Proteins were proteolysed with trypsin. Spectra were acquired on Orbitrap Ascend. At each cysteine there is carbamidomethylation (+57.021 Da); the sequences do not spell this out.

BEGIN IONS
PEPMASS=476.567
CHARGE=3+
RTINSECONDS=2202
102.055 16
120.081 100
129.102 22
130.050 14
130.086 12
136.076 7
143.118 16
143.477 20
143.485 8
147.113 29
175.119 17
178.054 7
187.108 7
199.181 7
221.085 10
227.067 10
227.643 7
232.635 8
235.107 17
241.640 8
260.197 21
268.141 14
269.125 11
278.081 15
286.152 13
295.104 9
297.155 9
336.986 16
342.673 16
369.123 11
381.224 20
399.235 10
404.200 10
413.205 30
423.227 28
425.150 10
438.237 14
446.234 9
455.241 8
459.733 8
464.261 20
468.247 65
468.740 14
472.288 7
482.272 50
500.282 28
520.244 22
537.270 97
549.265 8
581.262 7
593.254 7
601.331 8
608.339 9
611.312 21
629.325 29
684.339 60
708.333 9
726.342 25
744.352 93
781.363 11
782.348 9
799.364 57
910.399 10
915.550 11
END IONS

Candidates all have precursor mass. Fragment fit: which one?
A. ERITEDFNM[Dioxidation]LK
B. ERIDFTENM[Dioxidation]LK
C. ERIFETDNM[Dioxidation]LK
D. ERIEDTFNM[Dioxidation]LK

It is A, ERITEDFNM[Dioxidation]LK. Matches (b and y ions) = 12 for A, 6 for B, 6 for C and 9 for D.

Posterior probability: 0.90
Interpreted peaks: y1 147.113 | y2 260.197 | y3 423.227 | y4 537.270 | y5 684.339 | y5^2 342.673 | y6 799.364 | b2 286.152 | b3 399.235 | b4 500.282 | b5 629.325 | b6 744.352 | y1-H2O 129.102 | y1-NH3 130.086 | y4-NH3 520.244 | y7-H2O 910.399 | b2-H2O 268.141 | b2-NH3 269.125 | b3-H2O 381.224 | b4-H2O 482.272 | b4-H2O^2 241.640 | b5-H2O 611.312 | b6-H2O 726.342 | a1 102.055 | a4 472.288 | a5 601.331 | int(NM[Dioxidation]) 278.081 | int(FNM[Dioxidation]) 425.150 | Imm-F 120.081